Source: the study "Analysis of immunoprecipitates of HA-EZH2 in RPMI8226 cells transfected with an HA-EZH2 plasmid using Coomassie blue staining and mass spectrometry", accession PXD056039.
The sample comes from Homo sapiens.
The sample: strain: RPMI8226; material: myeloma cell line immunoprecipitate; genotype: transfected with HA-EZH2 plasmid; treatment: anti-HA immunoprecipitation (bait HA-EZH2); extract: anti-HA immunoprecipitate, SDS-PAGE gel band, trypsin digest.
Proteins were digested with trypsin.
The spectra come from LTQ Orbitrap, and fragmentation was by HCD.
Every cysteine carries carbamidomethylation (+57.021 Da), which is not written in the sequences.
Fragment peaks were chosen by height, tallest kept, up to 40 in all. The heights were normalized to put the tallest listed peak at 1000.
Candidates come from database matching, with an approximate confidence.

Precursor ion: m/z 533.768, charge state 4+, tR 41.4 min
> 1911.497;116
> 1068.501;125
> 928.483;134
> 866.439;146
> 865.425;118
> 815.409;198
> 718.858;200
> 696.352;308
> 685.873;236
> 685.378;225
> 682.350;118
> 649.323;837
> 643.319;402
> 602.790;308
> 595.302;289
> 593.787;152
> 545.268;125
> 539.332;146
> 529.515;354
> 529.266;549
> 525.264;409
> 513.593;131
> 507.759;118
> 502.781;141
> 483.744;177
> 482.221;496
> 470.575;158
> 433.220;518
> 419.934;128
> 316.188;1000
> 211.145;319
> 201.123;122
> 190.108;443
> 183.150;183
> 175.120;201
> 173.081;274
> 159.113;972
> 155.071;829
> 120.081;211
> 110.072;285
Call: SVQREQSLHSFHTLFCR
Est. probability: 0.99
PTMs: only the fixed ones
Monoisotopic mass: 2131.0381 Da
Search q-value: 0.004
Matched peaks: H immonium 110.072 | F immonium 120.081 | a2 159.113 | y1 175.120 | int. SL 201.123 | y3 482.221 | prec-H2O++++ 529.266 | prec-NH3++++ 529.515 | y9-H2O++ 593.787 | y4 595.302 | y9++ 602.790 | y15+++ 649.323 | y16+++ 682.350 | y5 696.352 | b12++ 718.858 | b7 815.409 | b8 928.483